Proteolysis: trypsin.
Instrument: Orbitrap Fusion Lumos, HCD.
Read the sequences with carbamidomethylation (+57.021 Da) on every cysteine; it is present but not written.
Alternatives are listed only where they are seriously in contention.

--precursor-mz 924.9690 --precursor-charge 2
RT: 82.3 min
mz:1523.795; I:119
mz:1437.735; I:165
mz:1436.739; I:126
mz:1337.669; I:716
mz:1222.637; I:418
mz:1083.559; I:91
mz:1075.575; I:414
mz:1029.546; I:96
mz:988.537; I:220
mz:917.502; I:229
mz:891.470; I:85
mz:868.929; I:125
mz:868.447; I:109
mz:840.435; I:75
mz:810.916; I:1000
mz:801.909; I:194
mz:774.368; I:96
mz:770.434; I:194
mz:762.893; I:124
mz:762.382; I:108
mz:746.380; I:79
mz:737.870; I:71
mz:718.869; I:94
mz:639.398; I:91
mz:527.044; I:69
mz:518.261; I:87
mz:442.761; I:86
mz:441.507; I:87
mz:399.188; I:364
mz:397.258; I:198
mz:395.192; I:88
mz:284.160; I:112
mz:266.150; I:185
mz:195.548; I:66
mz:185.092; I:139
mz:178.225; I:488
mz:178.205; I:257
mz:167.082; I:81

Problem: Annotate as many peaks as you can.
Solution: 167.08 PS-H2O internal | 185.09 PS internal | 266.15 PSV-H2O internal | 284.16 PSV internal | 395.19 b4-H2O | 397.26 y3 | 399.19 DPSV internal | 639.40 y4 | 718.87 y11²⁺ | 762.38 y12²⁺ | 770.43 y5 | 774.37 b7 | 801.91 y13-H2O²⁺ | 810.92 y13²⁺ | 917.50 y6 | 988.54 y7 | 1075.58 y8 | 1222.64 y9 | 1337.67 y10 | 1436.74 y11 | 1437.74 y11+i

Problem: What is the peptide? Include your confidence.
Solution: LDPSVDFSAFMK[GG]HLK, 0.99

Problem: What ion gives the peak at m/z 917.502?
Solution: Ion: y6. m/z: 917.502. Corresponds to the last 6 residues (FMKHLK), charge 1+.